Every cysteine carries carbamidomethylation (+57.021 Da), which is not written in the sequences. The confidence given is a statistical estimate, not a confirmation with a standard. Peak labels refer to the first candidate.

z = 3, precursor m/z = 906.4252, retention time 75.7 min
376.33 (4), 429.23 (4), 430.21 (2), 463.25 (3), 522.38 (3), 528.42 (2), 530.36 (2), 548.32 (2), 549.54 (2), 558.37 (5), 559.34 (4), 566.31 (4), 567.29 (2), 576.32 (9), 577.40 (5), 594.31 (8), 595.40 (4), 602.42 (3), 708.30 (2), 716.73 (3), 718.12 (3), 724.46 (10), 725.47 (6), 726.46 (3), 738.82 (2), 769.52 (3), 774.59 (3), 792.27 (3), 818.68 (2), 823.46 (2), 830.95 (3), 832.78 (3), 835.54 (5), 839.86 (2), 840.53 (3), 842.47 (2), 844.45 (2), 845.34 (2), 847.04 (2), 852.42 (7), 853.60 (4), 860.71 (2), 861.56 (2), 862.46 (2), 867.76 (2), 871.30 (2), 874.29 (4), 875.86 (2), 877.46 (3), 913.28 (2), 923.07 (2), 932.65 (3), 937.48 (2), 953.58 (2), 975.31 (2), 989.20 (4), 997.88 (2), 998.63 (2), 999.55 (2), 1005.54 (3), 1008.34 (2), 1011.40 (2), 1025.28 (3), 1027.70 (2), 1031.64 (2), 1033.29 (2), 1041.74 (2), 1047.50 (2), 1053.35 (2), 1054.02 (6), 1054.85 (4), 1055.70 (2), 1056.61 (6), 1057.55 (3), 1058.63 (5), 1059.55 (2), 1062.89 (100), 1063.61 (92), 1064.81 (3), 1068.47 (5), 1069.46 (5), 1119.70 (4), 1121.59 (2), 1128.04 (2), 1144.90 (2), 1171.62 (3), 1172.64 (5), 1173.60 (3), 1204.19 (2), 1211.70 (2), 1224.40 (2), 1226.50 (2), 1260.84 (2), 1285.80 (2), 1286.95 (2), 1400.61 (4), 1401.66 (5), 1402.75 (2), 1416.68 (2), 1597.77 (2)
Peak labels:
ion	m/z
b4-18	463.25
y4	528.42
b5-18	576.32
b5	594.31
b5 13C	595.40
y6	724.46
y6 13C	725.47
y7	852.42
y7 13C	853.60
b8-18	877.46
y9	1056.61
y9 13C	1057.55
b9	1058.63
b9 13C	1059.55
y18^2	1062.89
y10	1171.62
b10	1172.64
b10 13C	1173.60
Candidate: YTESIPGM[Oxidation]YNNFLDGFQPVSFFK, probability 90%
PTMs: oxidation on M8; Calculated monoisotopic mass: 2716.2519 Da; Error: +0.7 ppm; Share of listed intensity explained: 38%; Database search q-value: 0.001; Protein match: Uncharacterized protein (TCDM_01030, V5DS51); Position in protein: 138-160; Observed mass: 2716.254 Da

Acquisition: The material is from Trypanosoma cruzi Dm28c. The sample: strain: Dm28c; genotype: wild type. Proteins were digested with trypsin. Mass spectrometer: LTQ Orbitrap XL ETD. Expect fragment mass errors of up to 0.5 m/z.